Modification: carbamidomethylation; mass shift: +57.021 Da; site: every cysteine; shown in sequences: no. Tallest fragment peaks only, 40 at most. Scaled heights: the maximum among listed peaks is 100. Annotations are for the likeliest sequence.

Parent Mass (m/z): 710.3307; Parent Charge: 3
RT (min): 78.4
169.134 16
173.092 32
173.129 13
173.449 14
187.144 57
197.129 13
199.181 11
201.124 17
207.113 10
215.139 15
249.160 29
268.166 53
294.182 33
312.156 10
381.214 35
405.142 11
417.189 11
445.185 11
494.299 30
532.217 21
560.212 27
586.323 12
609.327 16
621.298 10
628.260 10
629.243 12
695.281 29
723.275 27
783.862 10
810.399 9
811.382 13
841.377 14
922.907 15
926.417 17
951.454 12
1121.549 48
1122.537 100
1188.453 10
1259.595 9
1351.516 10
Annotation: [(173.092, "b2"), (268.166, "b3-H2O"), (294.182, "y2"), (312.156, "int. PVD"), (381.214, "y3"), (445.185, "int. GSYH"), (494.299, "y4"), (609.327, "y5"), (628.260, "int. PVDSND"), (810.399, "y7"), (1121.549, "y10")]
Top hit: ATLYDGSYHPVDSNDLSFK (90%)
PTMs: none | Monoisotopic mass: 2127.9749 Da | Share of listed intensity explained: 34% | Measured neutral mass: 2127.970 Da

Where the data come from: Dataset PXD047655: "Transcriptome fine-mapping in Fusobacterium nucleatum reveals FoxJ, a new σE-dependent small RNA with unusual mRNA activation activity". Material from Fusobacterium nucleatum subsp. nucleatum ATCC 23726 was analysed. The sample: strain: ATCC 23726; material: cells; genome: NZ_CP028109.1. The sample was digested using trypsin. Fragment spectra were generated by HCD and measured on Orbitrap Fusion.